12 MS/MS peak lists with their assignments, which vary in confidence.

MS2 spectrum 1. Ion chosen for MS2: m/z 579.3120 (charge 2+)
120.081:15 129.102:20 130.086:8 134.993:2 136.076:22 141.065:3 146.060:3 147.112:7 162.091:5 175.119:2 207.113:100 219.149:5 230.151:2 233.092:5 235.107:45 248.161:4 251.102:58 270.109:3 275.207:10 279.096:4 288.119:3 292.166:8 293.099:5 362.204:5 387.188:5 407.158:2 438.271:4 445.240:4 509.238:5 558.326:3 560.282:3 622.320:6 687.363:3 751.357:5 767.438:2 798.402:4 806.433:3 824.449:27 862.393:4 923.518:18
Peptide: SFVGTEVYKK [near certain]
Calculated monoisotopic mass: 1156.6128 Da
Observed mass: 1156.609 Da
Fragment ions:
207.11 → a2
235.11 → b2
824.45 → y7
136.08 → imm Y
129.10 → y1-H2O
923.52 → y8
120.08 → imm F
275.21 → y2
292.17 → YK internal
130.09 → y1-NH3
147.11 → y1
387.19 → VGTE internal
438.27 → y3
270.11 → GTE-H2O internal
806.43 → y7-H2O
288.12 → GTE internal

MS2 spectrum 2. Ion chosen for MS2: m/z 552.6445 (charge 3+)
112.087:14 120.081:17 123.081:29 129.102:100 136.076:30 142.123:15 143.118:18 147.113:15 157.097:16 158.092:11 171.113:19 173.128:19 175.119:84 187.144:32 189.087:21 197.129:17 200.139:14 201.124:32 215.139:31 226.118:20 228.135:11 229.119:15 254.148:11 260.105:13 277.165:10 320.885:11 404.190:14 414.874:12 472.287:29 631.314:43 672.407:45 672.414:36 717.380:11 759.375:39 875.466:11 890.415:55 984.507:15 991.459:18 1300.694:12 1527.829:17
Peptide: KNLSNAGIADIRVER [very likely]
Calculated monoisotopic mass: 1654.9115 Da
Observed mass: 1654.912 Da
Fragment ions:
175.12 → y1
672.41 → y5
226.12 → b2-NH3
1527.83 → y14
984.51 → b10
112.09 → imm R-NH3
1300.69 → y12
158.09 → y1-NH3

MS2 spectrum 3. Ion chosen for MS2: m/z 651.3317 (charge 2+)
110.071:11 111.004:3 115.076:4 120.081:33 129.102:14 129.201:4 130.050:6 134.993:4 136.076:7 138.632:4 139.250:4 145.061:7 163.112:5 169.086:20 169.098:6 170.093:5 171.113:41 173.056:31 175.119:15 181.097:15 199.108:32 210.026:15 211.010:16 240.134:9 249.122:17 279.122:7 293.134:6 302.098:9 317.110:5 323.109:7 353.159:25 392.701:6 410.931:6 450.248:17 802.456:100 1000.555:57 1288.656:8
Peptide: DGEPTPAAIGFAR [very likely]
Calculated monoisotopic mass: 1300.6412 Da
Observed mass: 1300.649 Da
Fragment ions:
802.46 → y8
1000.56 → y10
171.11 → IG internal
120.08 → imm F
199.11 → PT internal
173.06 → b2
450.25 → y4
181.10 → PT-H2O internal
175.12 → y1
302.10 → b3
240.13 → PAA internal
145.06 → a2
169.10 → PA internal

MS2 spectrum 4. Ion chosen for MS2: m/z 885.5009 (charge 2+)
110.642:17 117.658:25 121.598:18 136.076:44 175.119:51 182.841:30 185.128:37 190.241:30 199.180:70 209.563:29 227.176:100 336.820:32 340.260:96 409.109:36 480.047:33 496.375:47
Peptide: LLLAYPTPDSARPLSR [toss-up]
Observed mass: 1768.987 Da
Fragment ions:
227.18 → b2
340.26 → b3
199.18 → a2
175.12 → y1
136.08 → imm Y
185.13 → LA internal

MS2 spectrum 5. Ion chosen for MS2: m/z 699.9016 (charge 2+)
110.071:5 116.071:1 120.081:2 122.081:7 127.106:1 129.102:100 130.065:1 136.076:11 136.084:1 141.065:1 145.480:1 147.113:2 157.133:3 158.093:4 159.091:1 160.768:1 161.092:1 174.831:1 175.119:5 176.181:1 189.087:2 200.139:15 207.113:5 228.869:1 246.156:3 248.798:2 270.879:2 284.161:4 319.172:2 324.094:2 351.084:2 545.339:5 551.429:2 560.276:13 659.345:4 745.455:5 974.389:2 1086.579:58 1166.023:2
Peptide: LAKPEDSILIGSR [very likely]
Calculated monoisotopic mass: 1397.7878 Da
Observed mass: 1397.789 Da
Fragment ions:
1086.58 → y10
545.34 → y5
175.12 → y1
745.46 → y7
158.09 → y1-NH3
157.13 → a2
319.17 → y3

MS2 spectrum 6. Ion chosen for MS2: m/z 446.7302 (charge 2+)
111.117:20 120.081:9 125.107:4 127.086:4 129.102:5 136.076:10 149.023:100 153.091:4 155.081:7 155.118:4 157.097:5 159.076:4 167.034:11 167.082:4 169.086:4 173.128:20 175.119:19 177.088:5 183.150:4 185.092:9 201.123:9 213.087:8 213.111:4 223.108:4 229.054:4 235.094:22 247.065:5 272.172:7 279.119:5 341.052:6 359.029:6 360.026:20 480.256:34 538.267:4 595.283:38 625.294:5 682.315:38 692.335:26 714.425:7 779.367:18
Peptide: LSPDGTFR [near certain]
Calculated monoisotopic mass: 891.4450 Da
Observed mass: 891.446 Da
Fragment ions:
595.28 → y5
480.26 → y4
692.34 → y6
173.13 → a2
175.12 → y1
779.37 → y7
120.08 → imm F
201.12 → b2

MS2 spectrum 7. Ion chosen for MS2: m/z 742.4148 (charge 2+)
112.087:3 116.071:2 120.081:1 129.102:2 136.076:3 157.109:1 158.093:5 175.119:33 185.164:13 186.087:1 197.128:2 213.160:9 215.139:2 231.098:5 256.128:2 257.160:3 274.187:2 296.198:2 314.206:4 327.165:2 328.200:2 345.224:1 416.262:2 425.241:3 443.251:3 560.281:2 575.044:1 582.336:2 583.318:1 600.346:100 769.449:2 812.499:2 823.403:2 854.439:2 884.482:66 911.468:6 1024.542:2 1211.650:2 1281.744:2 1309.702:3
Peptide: VLTELGRDPSAAVR [near certain]
Calculated monoisotopic mass: 1482.8154 Da
Observed mass: 1482.815 Da
Fragment ions:
600.35 → y6
884.48 → b8
175.12 → y1
185.16 → a2
213.16 → b2
911.47 → y9-NH3
231.10 → TE internal
158.09 → y1-NH3
314.21 → b3
443.25 → b4
112.09 → imm R-NH3
1309.70 → b13
257.16 → y2-NH3
425.24 → b4-H2O
769.45 → b7
854.44 → y8-NH3
327.17 → PSAA internal
296.20 → b3-H2O
328.20 → y3-NH3
274.19 → y2
582.34 → y6-H2O
416.26 → y4
215.14 → LT internal
256.13 → PSA internal
197.13 → LT-H2O internal
345.22 → y3
157.11 → y1-H2O
583.32 → y6-NH3

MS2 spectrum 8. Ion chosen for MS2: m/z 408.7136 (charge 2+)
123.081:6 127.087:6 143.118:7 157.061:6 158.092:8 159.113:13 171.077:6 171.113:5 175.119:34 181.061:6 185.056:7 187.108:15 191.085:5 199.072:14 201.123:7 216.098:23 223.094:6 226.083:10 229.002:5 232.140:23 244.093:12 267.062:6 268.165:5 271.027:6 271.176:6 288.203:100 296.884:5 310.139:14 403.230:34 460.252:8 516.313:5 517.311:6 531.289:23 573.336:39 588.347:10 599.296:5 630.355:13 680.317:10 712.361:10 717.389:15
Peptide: NEGIDLR [near certain]
Calculated monoisotopic mass: 815.4137 Da
Observed mass: 815.413 Da
Fragment ions:
288.20 → y2
573.34 → y5
403.23 → y3
175.12 → y1
216.10 → a2
244.09 → b2
226.08 → b2-H2O
158.09 → y1-NH3
143.12 → GI-CO internal
271.18 → y2-NH3
516.31 → y4
171.11 → GI internal

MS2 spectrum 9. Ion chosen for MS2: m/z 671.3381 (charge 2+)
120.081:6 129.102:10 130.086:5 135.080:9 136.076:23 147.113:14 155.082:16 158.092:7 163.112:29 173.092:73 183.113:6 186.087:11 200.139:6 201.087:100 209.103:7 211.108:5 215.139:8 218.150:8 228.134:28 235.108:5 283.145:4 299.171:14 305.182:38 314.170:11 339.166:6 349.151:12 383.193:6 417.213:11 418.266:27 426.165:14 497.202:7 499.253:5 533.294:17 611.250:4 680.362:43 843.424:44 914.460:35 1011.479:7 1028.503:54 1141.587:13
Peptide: AEINAYFDISAK [near certain]
Calculated monoisotopic mass: 1340.6612 Da
Observed mass: 1340.662 Da
Fragment ions:
201.09 → b2
173.09 → a2
1028.50 → y9
843.42 → y7
680.36 → y6
305.18 → y3
914.46 → y8
228.13 → IN internal
418.27 → y4
136.08 → imm Y
533.29 → y5
147.11 → y1
426.17 → YFD internal
299.17 → INA internal
1141.59 → y10
349.15 → NAY internal
314.17 → b3
186.09 → NA internal
129.10 → y1-H2O
218.15 → y2
1011.48 → y9-NH3
497.20 → AYFD internal
158.09 → NA-CO internal
200.14 → y2-H2O
120.08 → imm F
130.09 → y1-NH3
499.25 → b5
235.11 → AY internal

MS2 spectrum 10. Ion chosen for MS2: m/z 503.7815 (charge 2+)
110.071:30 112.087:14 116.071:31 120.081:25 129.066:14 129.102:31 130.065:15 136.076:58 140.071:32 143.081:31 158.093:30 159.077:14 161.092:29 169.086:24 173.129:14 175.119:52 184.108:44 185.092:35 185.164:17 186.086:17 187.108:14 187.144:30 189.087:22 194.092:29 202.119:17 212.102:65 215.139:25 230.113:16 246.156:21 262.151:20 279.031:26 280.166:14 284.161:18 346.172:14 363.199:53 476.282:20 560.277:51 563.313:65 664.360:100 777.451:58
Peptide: QTLTSITSR [near certain]
Calculated monoisotopic mass: 1005.5455 Da
Observed mass: 1005.548 Da
Fragment ions:
664.36 → y6
563.31 → y5
212.10 → b2-H2O
777.45 → y7
363.20 → y3
175.12 → y1
158.09 → y1-NH3
187.14 → TL-CO internal
161.09 → TS-CO internal
215.14 → TL internal
189.09 → TS internal
476.28 → y4
262.15 → y2
202.12 → a2
230.11 → b2
112.09 → imm R-NH3
346.17 → y3-NH3

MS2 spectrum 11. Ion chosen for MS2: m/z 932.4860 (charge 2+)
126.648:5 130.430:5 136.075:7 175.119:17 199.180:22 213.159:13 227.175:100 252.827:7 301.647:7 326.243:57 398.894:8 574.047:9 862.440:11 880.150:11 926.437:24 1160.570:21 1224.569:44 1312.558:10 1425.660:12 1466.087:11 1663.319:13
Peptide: LLVLNSPSNPTGM(ox)VYSR [very likely]
Calculated monoisotopic mass: 1862.9560 Da
Observed mass: 1862.957 Da
Fragment ions:
227.18 → b2
326.24 → b3
1224.57 → y11
926.44 → y8
199.18 → a2
1160.57 → y11-CH4SO
175.12 → y1
213.16 → LV internal
862.44 → y8-CH4SO
136.08 → imm Y

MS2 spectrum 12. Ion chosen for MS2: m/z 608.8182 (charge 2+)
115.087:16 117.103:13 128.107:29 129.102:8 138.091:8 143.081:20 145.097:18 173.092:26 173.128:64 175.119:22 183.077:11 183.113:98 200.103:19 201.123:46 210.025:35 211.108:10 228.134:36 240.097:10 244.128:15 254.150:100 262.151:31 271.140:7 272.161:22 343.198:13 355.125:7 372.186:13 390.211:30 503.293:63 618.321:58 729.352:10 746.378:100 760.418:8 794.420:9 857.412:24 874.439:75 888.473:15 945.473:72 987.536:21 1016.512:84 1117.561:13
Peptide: VTAAQQDLQSR [near certain]
Calculated monoisotopic mass: 1215.6208 Da
Observed mass: 1215.622 Da
Fragment ions:
254.15 → b3-H2O
746.38 → y6
183.11 → b2-H2O
1016.51 → y9
874.44 → y7
945.47 → y8
173.13 → a2
503.29 → y4
618.32 → y5
201.12 → b2
262.15 → y2
390.21 → y3
173.09 → TA internal
857.41 → y7-NH3
272.16 → b3
175.12 → y1
143.08 → AA internal
200.10 → AQ internal
145.10 → TA-CO internal
115.09 → AA-CO internal
244.13 → TAA internal
1117.56 → y10
372.19 → TAAQ internal
343.20 → b4
729.35 → y6-NH3
271.14 → AAQ internal

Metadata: The sample was prepared from Synechococcus elongatus PCC 7942 = FACHB-805. For digestion, trypsin was used. Analysis was carried out on Q Exactive. These are deconvoluted peaks, so an ion of higher charge, the precursor included, can appear at its 1+ m/z.